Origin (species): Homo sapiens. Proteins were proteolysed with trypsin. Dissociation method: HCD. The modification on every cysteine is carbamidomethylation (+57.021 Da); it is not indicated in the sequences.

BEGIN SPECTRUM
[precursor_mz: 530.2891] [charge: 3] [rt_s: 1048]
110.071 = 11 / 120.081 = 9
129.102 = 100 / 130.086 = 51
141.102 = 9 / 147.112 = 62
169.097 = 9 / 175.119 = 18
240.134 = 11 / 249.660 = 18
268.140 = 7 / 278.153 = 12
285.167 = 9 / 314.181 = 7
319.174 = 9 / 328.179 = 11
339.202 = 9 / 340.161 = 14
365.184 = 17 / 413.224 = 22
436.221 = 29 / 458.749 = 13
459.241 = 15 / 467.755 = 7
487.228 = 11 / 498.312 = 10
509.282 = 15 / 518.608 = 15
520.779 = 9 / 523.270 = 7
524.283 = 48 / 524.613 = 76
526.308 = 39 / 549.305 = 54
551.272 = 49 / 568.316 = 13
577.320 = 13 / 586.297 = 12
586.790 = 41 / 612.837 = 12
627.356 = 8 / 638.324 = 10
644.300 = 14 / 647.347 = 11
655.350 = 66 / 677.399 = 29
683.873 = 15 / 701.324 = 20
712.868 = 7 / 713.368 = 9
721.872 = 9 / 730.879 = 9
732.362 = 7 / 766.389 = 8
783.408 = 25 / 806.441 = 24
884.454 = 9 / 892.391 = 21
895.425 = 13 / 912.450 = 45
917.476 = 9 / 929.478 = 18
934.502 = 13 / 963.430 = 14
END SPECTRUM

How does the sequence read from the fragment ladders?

For precursor m/z 530.2891 and charge 3+: neutral mass 1587.845 Da.

Start at 19.018 (water plus a proton) and follow the y series from the C-terminus:
y1 147.112: +128.094 = K
y2 278.153: +131.041 = M
y3 365.184: +87.031 = S
y4 436.221: +71.037 = A
y5 549.305: +113.084 = L/I
y6 677.399: +128.094 = K
y7 806.441: +129.042 = E
y8 934.502: +128.061 = Q
Whole peptide (MH+) minus the last y ion: 654.35 = residues not identified by this step

In the b series, reading runs from the N-terminus and begins at a proton (1.007):
b2 285.167: +284.160 = maybe Q + R; order not shown
b3 413.224: +128.057 = Q
b4 526.308: +113.084 = L/I
b5 655.350: +129.042 = E
b6 783.408: +128.058 = Q
b7 912.450: +129.042 = E

Combined: (284.160 Da)QLEQEKLASMK. These steps give only the mass of each gap. L stands for leucine or isoleucine, which have the same mass.

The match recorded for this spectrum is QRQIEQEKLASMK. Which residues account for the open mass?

284.160: QR, 284.160 by calculation
Calculated mass 1587.840 Da; observed 1587.845 Da.

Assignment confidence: near certain
Identified fragments:
129.10 y1-H2O
524.61 parent-NH3+++
655.35 b5
147.11 y1
549.31 y5
130.09 y1-NH3
524.28 parent-H2O+++
912.45 b7
526.31 b4
677.40 y6
436.22 y4
783.41 b6
806.44 y7
413.22 b3
365.18 y3
509.28 b4-NH3
459.24 y8-NH3++
895.43 b7-NH3
568.32 b9-H2O++
934.50 y8
577.32 b9++
458.75 y8-H2O++
278.15 y2
612.84 b10++
647.35 b11-H2O++
328.18 b5++
498.31 a4
638.32 b5-NH3
721.87 b12++
713.37 b12-H2O++ 13C
319.17 b5-H2O++
520.78 b8++
884.45 a7
339.20 y6++
917.48 y8-NH3
285.17 b2
766.39 b6-NH3
627.36 a5
712.87 b12-H2O++
268.14 b2-NH3
523.27 y9-H2O++
467.76 y8++